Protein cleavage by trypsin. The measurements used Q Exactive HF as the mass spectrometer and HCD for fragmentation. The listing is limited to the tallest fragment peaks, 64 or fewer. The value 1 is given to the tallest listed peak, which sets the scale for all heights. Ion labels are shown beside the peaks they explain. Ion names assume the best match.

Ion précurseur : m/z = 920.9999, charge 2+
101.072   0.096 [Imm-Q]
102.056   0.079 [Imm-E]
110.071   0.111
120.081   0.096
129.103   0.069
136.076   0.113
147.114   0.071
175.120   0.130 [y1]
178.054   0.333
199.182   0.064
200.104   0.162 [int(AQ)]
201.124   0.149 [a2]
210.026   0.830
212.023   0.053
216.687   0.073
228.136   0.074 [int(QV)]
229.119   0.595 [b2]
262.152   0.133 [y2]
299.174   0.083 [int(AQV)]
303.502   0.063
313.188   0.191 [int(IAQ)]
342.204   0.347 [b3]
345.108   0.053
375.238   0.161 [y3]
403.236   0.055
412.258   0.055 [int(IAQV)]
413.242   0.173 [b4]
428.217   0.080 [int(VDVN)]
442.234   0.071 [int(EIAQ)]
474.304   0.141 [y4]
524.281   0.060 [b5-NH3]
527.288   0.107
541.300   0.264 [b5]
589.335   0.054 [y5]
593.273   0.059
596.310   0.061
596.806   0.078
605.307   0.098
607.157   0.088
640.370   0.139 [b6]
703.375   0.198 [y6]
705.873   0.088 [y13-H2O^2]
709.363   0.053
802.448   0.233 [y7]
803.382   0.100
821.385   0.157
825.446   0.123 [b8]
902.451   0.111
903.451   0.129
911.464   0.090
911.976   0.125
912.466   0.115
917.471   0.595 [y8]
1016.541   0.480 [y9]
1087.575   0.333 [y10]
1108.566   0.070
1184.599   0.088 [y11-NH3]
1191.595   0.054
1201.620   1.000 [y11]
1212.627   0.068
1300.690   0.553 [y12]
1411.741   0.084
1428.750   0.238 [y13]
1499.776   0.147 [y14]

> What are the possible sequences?
VEIAQVNAVDVNDVLSR
Match confidence: 0.99

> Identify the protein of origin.
Probable manganese-dependent inorganic pyrophosphatase (ppaC, A0ABT6TGX4, Cohnella hashimotonis), residues 214 to 230.

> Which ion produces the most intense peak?
m/z 1201.620 represents y11, namely the last 11 residues (NAVDVNDVLSR), charge 1+.

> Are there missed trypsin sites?
None present.

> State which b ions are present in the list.
b2, b3, b4, b5, b6 and b8.